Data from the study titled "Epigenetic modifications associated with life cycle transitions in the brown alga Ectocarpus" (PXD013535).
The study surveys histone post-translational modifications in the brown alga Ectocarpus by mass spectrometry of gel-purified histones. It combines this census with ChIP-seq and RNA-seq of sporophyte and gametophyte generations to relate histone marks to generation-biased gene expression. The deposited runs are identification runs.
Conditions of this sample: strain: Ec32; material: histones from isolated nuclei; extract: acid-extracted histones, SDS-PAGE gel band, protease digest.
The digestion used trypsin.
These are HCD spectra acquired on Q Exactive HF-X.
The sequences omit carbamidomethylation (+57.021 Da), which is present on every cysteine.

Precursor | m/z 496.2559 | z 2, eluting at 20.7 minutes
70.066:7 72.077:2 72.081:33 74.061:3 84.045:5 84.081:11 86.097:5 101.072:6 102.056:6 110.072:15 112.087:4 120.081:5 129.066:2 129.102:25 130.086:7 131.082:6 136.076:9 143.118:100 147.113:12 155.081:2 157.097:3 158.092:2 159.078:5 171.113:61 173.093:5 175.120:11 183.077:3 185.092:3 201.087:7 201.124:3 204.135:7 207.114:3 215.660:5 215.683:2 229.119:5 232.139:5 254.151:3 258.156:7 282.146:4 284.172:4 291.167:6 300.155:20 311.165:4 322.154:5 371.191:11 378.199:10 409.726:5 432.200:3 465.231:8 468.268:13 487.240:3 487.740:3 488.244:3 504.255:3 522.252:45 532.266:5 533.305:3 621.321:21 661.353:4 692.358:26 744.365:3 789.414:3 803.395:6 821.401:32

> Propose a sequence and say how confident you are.
* AVEAVGSSSGK	99%

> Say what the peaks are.
72.081 is Imm-V, 84.045 is Imm-E-H2O, 84.081 is Imm-K-NH3, 102.056 is Imm-E, 129.102 is y1-H2O, 130.086 is y1-NH3, 143.118 is a2, 147.113 is y1, 157.097 is internal-VG, 171.113 is b2, 173.093 is internal-EA-CO, 183.077 is internal-EA-H2O, 201.087 is internal-EA, 201.124 is internal-VE-CO, 204.135 is y2, 229.119 is internal-VE, 282.146 is b3-H2O, 291.167 is y3, 300.155 is b3, 311.165 is y7^2+, 371.191 is b4, 378.199 is y4, 465.231 is y5, 487.740 is precursor-NH3^2+, 488.244 is precursor-NH3^2+ 13C, 522.252 is y6, 621.321 is y7, 692.358 is y8, 803.395 is y9-H2O, 821.401 is y9

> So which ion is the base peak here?
You are looking at a2 at m/z 143.118, which corresponds to the first 2 residues (AV), charge 1+, minus CO.

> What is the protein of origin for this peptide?
Peptidyl-prolyl cis-trans isomerase (Esi_0014_0052, D8LET8), residues 148 to 158.